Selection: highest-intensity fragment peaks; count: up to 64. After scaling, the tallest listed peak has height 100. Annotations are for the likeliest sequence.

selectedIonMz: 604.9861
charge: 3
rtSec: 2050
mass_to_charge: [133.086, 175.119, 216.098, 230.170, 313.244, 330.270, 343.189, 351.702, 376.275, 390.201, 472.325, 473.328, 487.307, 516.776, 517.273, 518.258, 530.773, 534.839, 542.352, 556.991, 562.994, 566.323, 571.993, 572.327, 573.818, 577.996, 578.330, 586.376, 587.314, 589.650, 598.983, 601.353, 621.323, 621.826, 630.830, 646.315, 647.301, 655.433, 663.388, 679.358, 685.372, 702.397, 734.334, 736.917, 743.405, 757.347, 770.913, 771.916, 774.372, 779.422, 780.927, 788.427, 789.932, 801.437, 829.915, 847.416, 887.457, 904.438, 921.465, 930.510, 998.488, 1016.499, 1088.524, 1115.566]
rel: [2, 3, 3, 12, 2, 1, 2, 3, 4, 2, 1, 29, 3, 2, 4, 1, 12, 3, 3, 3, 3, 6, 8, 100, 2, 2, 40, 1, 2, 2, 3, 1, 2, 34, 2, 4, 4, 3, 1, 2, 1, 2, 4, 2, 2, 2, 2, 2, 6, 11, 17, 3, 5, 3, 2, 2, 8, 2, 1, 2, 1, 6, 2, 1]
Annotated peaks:
230.17  intact tag
376.28  y1
390.20  b1
473.33  y2
518.26  b2
530.77  b7(2+)
534.84  y8-98(2+)
542.35  y3-98
572.33  prec-98(3+)
587.31  b8(2+)
598.98  prec-18(3+)
621.83  b9-98(2+)
647.30  b3
655.43  y4-98
663.39  y10-98(2+)
734.33  b4
847.42  b5
904.44  b6
Matches:
* [+229.1629]-C[+57.0215]QESLGRLS[+79.9663]PK[+229.1629] (99%)
Modified residues: a TMT 6/10/11-plex tag on the N-terminus, carbamidomethylation on C1, phosphorylation on S9 and a TMT 6/10/11-plex tag on K11
Calculated mass: 1811.9371 Da
Precursor mass error: -0.3 ppm
Intensity explained: 55%
Cleavages seen: 10 of 10
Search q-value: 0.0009
Protein's organism: Homo sapiens
Neutral mass: 1811.936 Da
Order not shown by the fragments: none

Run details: The biological source of the sample is Homo sapiens. Sample conditions: material: pituitary tumour tissue; clinical group: non-functioning pituitary tumour; extract: TiO2 phosphopeptide enrichment; tmt channels: non-invasive/non-recurrent (126), invasive (127, 129), recurrent (130); fraction: bRPLC fraction 3. For digestion, trypsin was used. Run on LTQ Orbitrap, fragmented with HCD.